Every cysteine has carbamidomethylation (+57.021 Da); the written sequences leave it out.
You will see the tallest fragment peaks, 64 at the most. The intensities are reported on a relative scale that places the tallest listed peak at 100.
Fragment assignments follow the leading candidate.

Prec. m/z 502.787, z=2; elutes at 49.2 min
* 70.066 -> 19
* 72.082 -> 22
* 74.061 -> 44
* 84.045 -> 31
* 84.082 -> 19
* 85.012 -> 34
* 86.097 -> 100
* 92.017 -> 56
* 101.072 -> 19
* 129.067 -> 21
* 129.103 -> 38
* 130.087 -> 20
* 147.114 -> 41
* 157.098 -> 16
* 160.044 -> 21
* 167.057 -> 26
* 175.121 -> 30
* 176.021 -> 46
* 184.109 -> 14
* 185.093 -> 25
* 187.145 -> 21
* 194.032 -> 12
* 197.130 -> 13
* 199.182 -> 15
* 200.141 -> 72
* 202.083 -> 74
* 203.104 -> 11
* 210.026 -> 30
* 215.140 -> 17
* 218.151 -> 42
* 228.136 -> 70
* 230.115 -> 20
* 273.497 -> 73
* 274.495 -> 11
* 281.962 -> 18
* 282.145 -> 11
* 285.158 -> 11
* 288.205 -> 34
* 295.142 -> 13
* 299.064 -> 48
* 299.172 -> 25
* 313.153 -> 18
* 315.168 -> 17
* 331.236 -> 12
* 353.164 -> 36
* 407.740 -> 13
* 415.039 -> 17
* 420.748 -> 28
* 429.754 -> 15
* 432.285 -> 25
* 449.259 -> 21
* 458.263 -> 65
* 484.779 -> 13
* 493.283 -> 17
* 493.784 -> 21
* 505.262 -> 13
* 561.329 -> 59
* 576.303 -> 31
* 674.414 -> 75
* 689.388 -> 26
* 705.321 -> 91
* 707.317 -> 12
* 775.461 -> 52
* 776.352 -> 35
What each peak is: y1 = 147.114; y2 = 218.151; y3 = 331.236; y4 = 432.285; y5 = 561.329; y6 = 674.414; y7 = 775.461; b2 = 129.067; b3 = 230.115; y1-H2O = 129.103; y1-NH3 = 130.087; y2-H2O = 200.141; y8-H2O++ = 429.754; y9-H2O++ = 458.263; b4-H2O = 313.153; a2 = 101.072; prec-H2O++ = 493.784; imm. T = 74.061; imm. E-H2O = 84.045; imm. K-NH3 = 84.082; imm. L/I = 86.097
Best match: AGTTIETLAK, 0.99
Modified residues: none; Chemical formula: C43H77N11O16; Monoisotopic mass: 1003.5550 Da; Bonds covered: 8 of 9; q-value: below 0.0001; Observed mass: 1003.559 Da; Residues the ladder does not order: A1-G2

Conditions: Cleaved with trypsin. Analysis was carried out on Q Exactive.